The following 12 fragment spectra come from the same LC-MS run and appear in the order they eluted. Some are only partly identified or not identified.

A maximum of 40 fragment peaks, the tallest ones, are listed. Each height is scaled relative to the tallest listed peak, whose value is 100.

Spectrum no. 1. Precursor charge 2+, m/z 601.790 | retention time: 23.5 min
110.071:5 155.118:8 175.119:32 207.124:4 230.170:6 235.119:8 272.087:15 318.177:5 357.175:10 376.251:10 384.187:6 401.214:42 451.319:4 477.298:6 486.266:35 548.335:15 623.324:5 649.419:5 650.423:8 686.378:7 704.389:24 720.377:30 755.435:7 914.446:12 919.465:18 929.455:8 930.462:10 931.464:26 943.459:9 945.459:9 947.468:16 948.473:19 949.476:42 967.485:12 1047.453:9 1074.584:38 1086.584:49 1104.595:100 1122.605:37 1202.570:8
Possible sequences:
- [+304.2071]-ATASS[+79.9663]PER (90%)
- [+304.2071]-ATAS[+79.9663]SPER (5%)
Monoisotopic mass: 1201.5665 Da
Share of listed intensity explained: 20%
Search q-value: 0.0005
Neutral mass: 1201.565 Da
Stretches of unproven order: S4-S5, P6-E7
Annotation for the first candidate:
y1 175.119
b1 376.251
y3-NH3 384.187
y3 401.214
b2 477.298
b3 548.335
b5-H3PO4 704.389
precursor 1202.570

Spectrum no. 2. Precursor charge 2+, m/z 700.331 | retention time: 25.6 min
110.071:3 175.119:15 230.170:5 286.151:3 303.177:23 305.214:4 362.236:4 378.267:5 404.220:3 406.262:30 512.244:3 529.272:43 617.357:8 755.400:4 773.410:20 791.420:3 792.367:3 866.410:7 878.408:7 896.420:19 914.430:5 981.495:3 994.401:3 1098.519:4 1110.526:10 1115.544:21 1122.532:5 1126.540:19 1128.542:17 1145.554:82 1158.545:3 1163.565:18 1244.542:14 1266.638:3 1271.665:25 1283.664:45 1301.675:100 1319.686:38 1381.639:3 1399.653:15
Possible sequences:
- [+304.2071]-TPNSS[+79.9663]PEQR (85%)
- [+304.2071]-TPNS[+79.9663]SPEQR (10%)
Monoisotopic mass: 1398.6465 Da
Share of listed intensity explained: 30%
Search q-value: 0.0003
Neutral mass: 1398.647 Da
Stretches of unproven order: P2-N3, S4-S5, P6-E7
Annotation for the first candidate:
y1 175.119
y2-NH3 286.151
y2 303.177
intact tag 305.214
a1 378.267
b1 406.262
y4-NH3 512.244
y4 529.272
b3 617.357
b5-H3PO4 773.410
y8-H3PO4 896.420
y8 994.401
precursor 1399.653

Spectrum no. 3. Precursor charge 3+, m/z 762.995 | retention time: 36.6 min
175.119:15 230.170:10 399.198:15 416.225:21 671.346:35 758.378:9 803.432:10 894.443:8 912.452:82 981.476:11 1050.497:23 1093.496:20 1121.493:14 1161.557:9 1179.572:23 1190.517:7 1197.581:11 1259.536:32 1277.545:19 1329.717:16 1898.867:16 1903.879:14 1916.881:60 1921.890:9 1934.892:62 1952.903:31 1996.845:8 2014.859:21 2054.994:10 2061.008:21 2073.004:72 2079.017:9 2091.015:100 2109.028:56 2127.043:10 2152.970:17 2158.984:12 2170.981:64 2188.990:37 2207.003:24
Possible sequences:
- [+304.2071]-S[+79.9663]GERSGYSS[+79.9663]PGSPGTPGSR (45%)
- [+304.2071]-SGERS[+79.9663]GYSS[+79.9663]PGSPGTPGSR (30%)
Neutral mass: 2285.963 Da
Annotation for the first candidate:
y1 175.119
y4-NH3 399.198
y4 416.225
y7 671.346
y8 758.378
b5-H3PO4 803.432
y10-H2O 894.443
y10 912.452
y11-H3PO4 981.476
a7 1093.496
b7 1121.493
b8-H2O 1190.517
b9-H3PO4 1277.545

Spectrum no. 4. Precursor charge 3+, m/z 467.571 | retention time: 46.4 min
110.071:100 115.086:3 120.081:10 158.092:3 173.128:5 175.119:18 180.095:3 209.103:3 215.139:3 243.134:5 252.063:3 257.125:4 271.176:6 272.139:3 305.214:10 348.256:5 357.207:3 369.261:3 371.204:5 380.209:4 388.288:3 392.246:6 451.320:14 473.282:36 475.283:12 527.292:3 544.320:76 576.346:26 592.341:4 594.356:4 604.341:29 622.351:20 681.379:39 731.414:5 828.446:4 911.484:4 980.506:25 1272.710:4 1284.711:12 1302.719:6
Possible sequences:
- [+304.2071]-ST[+79.9663]FHAGQLR (95%)
Monoisotopic mass: 1399.6934 Da
Share of listed intensity explained: 68%
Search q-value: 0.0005
Neutral mass: 1399.691 Da
Stretches of unproven order: G6-L8
Annotation:
imm H 110.071
imm F 120.081
y1-NH3 158.092
y1 175.119
int HA 209.103
int AGQ 257.125
y2-NH3 271.176
intact tag 305.214
b4-H3PO4(2+) 380.209
b1 392.246
y4 473.282
b2-H3PO4 475.283
y5-NH3 527.292
y5 544.320
b3-H3PO4 622.351
y6 681.379
y7 828.446
y8-H3PO4 911.484

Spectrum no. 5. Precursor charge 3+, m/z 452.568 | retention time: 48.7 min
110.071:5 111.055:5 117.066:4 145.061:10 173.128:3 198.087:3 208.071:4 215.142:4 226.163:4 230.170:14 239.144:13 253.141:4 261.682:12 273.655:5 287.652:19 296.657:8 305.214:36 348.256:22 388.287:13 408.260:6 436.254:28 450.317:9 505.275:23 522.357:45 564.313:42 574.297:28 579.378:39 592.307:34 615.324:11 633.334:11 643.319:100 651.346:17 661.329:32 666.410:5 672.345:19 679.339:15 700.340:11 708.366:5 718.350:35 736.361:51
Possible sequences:
- [+304.2071]-MS[+79.9663]SSGAK[+304.2071] (95%)
Monoisotopic mass: 1354.6813 Da
Share of listed intensity explained: 40%
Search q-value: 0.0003
Neutral mass: 1354.682 Da
Stretches of unproven order: S2-S3
Annotation:
y1(2+) 226.163
y2(2+) 261.682
intact tag 305.214
a1 408.260
b1 436.254
b2-H3PO4 505.275
y2 522.357
y3 579.378
b3-H3PO4 592.307
y4 666.410
b4-H3PO4 679.339
b5-H3PO4 736.361

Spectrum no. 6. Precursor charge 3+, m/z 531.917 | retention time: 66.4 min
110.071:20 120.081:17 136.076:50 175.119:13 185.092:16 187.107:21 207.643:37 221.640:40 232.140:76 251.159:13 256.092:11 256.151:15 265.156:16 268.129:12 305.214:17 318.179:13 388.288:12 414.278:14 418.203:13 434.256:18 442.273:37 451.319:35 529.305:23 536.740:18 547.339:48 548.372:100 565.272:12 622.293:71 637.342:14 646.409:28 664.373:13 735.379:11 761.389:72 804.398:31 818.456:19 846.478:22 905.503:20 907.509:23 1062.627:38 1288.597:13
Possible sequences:
- [+304.2071]-HSYS[+79.9663]LGFADGR (99%)
Monoisotopic mass: 1592.7309 Da
Share of listed intensity explained: 53%
Neutral mass: 1592.729 Da
Stretches of unproven order: Y3-S4, A8-D9
Annotation:
imm H 110.071
imm F 120.081
imm Y 136.076
y1 175.119
b1(2+) 221.640
y2 232.140
b2-H2O(2+) 256.151
b2(2+) 265.156
intact tag 305.214
int LGF 318.179
a1 414.278
y4 418.203
b1 442.273
b2 529.305
y5 565.272
y6 622.293
a3 664.373
y7 735.379
b4-H3PO4 761.389
y8-H3PO4 804.398

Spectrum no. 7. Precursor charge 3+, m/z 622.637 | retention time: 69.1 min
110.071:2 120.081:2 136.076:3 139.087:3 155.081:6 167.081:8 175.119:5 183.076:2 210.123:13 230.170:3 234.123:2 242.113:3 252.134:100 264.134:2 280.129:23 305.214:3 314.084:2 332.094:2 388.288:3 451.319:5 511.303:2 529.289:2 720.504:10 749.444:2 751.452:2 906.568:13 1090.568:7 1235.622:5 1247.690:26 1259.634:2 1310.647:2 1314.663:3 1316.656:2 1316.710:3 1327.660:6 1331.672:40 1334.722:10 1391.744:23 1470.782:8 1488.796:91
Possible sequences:
- [+42.0106]-AS[+79.9663]PPGSPEDADK[+304.2071]LR (99%)
Monoisotopic mass: 1864.8893 Da
Share of listed intensity explained: 73%
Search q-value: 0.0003
Neutral mass: 1864.889 Da
Stretches of unproven order: A1-S2, P7-E8, A10-D11, K12-L13
Annotation:
int PG 155.081
y1 175.119
b2-H3PO4 183.076
int PGS 242.113
int PPG 252.134
b3-H3PO4 280.129
intact tag 305.214
y6(2+) 511.303
y12(3+) 529.289
y3 720.504
y5 906.568
y8 1247.690
y9-H2O 1316.710
y9 1334.722
y10 1391.744
y11-H2O 1470.782
y11 1488.796

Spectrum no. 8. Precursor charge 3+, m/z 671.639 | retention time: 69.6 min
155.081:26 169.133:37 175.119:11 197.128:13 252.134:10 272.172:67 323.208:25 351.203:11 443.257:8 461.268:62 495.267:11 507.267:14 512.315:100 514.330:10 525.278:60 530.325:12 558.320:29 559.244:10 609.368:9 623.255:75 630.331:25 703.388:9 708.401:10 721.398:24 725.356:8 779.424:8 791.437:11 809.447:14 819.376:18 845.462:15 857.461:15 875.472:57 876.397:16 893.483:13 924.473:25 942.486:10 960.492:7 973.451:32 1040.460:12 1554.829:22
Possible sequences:
- [+304.2071]-SS[+79.9663]PPATDPGPVPSS[+79.9663]PR (80%)
- [+304.2071]-S[+79.9663]SPPATDPGPVPSS[+79.9663]PR (10%)
- [+304.2071]-SS[+79.9663]PPATDPGPVPS[+79.9663]SPR (5%)
Neutral mass: 2011.895 Da
Annotation for the first candidate:
int PG 155.081
int PV-CO 169.133
y1 175.119
int PV 197.128
int PGP 252.134
y2 272.172
int PGPV 351.203
b2-H3PO4 461.268
y5-H3PO4 525.278
b3-H3PO4 558.320
b2 559.244
y5 623.255
y7-H3PO4 721.398
y7 819.376
y9-H3PO4 875.472
y8 876.397
b7-H3PO4 942.486
y9 973.451
b7 1040.460

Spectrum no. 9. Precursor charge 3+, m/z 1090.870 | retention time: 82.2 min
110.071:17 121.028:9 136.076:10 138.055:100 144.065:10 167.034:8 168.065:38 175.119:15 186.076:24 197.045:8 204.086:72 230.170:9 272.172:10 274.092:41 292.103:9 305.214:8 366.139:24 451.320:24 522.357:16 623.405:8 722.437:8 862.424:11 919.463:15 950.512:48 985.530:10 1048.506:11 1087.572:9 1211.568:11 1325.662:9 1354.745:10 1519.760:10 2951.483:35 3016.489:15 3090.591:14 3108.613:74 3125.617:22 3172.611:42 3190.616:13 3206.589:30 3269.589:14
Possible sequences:
- [+304.2071]-M[+15.9949]APT[+79.9663]PIPTRSPSDSSTASTPITEQIER (40%)
- [+304.2071]-M[+15.9949]APTPIPTRS[+79.9663]PSDSSTASTPITEQIER (10%)
Neutral mass: 3269.588 Da
Annotation for the first candidate:
y1 175.119
intact tag 305.214
y8 985.530
y25-H3PO4(2+) 1325.662
b10-H3PO4 1354.745
y14 1519.760

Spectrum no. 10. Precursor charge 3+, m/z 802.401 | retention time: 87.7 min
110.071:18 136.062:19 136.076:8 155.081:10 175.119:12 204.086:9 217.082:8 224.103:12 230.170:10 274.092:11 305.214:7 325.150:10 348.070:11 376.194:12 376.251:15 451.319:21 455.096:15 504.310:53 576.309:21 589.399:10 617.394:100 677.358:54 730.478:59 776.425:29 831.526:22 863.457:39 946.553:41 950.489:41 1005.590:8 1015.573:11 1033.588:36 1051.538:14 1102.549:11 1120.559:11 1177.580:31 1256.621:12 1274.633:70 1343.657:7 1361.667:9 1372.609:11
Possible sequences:
- [+304.2071]-AQLITDSPGS[+79.9663]TSSVTSINSR (98%)
Monoisotopic mass: 2404.1808 Da
Share of listed intensity explained: 81%
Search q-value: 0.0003
Neutral mass: 2404.181 Da
Stretches of unproven order: P8-S10, S16-I17, N18-S19
Annotation:
int PG 155.081
y1 175.119
int TD 217.082
intact tag 305.214
y3 376.194
b1 376.251
b2 504.310
y5 576.309
a3 589.399
b3 617.394
y6 677.358
b4 730.478
y7 776.425
b5 831.526
y8 863.457
b6 946.553
y9 950.489
a7 1005.590
b7-H2O 1015.573
b7 1033.588
y10 1051.538
y11-H3PO4 1120.559
y12-H3PO4 1177.580
y13-H3PO4 1274.633
y14-H3PO4 1361.667
y13 1372.609

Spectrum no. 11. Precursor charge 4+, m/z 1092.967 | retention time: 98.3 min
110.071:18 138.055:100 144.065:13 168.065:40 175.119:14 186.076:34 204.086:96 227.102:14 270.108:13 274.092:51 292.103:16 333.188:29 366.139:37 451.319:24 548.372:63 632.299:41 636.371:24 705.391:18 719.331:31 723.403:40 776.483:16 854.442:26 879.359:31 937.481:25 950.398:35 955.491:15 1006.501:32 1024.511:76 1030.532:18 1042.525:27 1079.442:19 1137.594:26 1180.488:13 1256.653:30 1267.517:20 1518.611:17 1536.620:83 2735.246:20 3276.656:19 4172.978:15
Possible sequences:
- [+304.2071]-MSLSMTSITSASEAS[+79.9663]PEHM[+15.9949]PELDPGDSTEAC[+57.0215]SPSDTGR (60%)
- [+304.2071]-MSLSMTSITSAS[+79.9663]EASPEHM[+15.9949]PELDPGDSTEAC[+57.0215]SPSDTGR (15%)
- [+304.2071]-MSLSMTSITS[+79.9663]ASEASPEHM[+15.9949]PELDPGDSTEAC[+57.0215]SPSDTGR (10%)
Neutral mass: 4367.839 Da
Annotation for the first candidate:
imm H 110.071
y1 175.119
int PE 227.102
int DPG 270.108
y3 333.188
y6 632.299
b3 636.371
b4-H2O 705.391
y7 719.331
b4 723.403
b5 854.442
y8 879.359
b6-H2O 937.481
y9 950.398
b6 955.491
b7-H2O 1024.511
b7 1042.525
y10 1079.442
b8-H2O 1137.594
y11 1180.488
b9 1256.653
y12 1267.517
y15-H2O 1518.611
y15 1536.620
b23-H3PO4 2735.246

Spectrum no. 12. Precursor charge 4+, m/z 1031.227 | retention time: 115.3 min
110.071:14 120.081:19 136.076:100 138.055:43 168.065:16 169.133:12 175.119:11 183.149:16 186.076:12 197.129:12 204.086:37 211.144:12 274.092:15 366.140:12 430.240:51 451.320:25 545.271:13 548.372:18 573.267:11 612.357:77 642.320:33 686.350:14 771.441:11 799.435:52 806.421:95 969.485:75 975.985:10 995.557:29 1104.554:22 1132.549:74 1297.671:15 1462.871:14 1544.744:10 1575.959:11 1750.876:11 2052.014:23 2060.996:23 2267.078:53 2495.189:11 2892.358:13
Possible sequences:
- [+304.2071]-ESGLDYYPPSQYLLPVLEQDGAENSQDS[+79.9663]PDGPTR (45%)
- [+304.2071]-ESGLDYYPPSQY[+79.9663]LLPVLEQDGAENSQDSPDGPTR (5%)
Neutral mass: 4120.879 Da
Annotation for the first candidate:
imm Y 136.076
int PV-CO 169.133
y1 175.119
int LP-CO 183.149
int PV 197.129
int LP 211.144
y4 430.240
y5 545.271
int PPSQY 573.267
y6 642.320
int PPSQYL 686.350
b5 806.421
b6 969.485
a7 1104.554
b7 1132.549
y27-H3PO4 2892.358

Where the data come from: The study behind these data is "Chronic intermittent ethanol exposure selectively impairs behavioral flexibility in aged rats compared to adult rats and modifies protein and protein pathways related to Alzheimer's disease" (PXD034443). Organism(s): Rattus norvegicus. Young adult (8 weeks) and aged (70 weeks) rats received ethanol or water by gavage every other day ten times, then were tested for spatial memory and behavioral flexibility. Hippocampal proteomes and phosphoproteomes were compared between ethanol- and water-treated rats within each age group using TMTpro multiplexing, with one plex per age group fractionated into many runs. Sample conditions: material: hippocampus; time: young adult (8 weeks old at start); extract: phosphopeptide enrichment; tmt mix: ethanol gavage and water gavage rats; fraction: 3. Proteolysis was carried out with trypsin. Source instrument: Q Exactive HF.